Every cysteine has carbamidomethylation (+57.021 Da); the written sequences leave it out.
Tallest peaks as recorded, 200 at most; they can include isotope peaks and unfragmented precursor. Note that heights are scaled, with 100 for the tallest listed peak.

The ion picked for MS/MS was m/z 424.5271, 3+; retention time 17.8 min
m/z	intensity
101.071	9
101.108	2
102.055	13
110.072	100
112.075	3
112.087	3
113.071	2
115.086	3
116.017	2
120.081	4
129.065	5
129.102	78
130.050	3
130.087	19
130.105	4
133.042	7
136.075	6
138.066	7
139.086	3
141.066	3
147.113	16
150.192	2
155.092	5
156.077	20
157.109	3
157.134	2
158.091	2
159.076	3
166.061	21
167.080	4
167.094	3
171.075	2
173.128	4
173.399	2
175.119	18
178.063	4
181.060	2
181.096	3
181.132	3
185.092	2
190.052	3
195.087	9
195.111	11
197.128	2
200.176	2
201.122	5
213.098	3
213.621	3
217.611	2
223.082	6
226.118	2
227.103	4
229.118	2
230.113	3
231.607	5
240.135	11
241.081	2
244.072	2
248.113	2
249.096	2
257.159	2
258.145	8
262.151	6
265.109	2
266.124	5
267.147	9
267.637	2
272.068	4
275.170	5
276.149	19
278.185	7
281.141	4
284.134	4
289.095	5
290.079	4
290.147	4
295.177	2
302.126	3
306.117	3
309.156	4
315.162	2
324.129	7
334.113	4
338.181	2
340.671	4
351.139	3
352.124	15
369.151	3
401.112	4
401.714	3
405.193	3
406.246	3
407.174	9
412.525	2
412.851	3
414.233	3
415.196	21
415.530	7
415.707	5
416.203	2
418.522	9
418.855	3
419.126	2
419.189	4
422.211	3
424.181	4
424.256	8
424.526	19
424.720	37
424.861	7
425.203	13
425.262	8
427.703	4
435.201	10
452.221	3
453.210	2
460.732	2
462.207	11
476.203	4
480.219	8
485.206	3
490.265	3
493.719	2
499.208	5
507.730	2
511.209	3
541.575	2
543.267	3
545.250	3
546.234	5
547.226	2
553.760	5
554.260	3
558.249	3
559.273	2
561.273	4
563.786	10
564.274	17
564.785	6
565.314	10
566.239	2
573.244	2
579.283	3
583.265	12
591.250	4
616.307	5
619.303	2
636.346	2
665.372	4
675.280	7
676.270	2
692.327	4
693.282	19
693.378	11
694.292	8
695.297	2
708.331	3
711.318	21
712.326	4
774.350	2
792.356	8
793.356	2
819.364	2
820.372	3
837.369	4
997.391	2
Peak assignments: 147.113 y1 | 275.170 y2 | 435.201 y3 | 693.282 y5 | 792.356 y6 | 460.732 y7 2+ | 553.760 y9 2+ | 166.061 b1 | 223.082 b2 | 352.124 b3 | 480.219 b4 | 579.283 b5 | 290.147 b5 2+ | 708.331 b6 | 837.369 b7 | 419.189 b7 2+ | 997.391 b8 | 499.208 b8 2+ | 129.102 y1-H2O | 130.087 y1-NH3 | 257.159 y2-H2O | 258.145 y2-NH3 | 546.234 y4-H2O | 675.280 y5-H2O | 774.350 y6-H2O | 545.250 y9-NH3 2+ | 334.113 b3-H2O | 462.207 b4-H2O | 231.607 b4-H2O 2+ | 561.273 b5-H2O | 281.141 b5-H2O 2+ | 819.364 b7-H2O | 138.066 a1 | 195.087 a2 | 324.129 a3 | 452.221 a4 | 418.522 precursor-H2O 3+ | 424.526 precursor 3+ | 201.122 VE-CO internal | 229.118 VE internal | 272.068 EC-H2O internal | 289.095 CQ internal | 290.079 EC internal | 414.233 GEKV internal | 101.071 imm(Q) | 101.108 imm(K) | 102.055 imm(E) | 110.072 imm(H) | 133.042 imm(C(cam)) | 130.105 y1-H2O isotope | 418.855 precursor-H2O 3+ isotope | 424.861 precursor 3+ isotope | 554.260 y9 2+ isotope | 793.356 y6 isotope
Interpretation: (+27.99)-HGEKVEECQK (0.90)
Modifications: formylation on the N-terminus
Elemental formula: C51H82N16O20S
Matched intensity: 48%
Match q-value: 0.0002
Residues the ladder does not order: none

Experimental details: Organism of origin: Mus musculus. Conditions of this sample: genotype: wild type; material: skeletal muscle; extract: integral membrane fraction (carbonate-extracted); time: adult. The sample was digested using trypsin.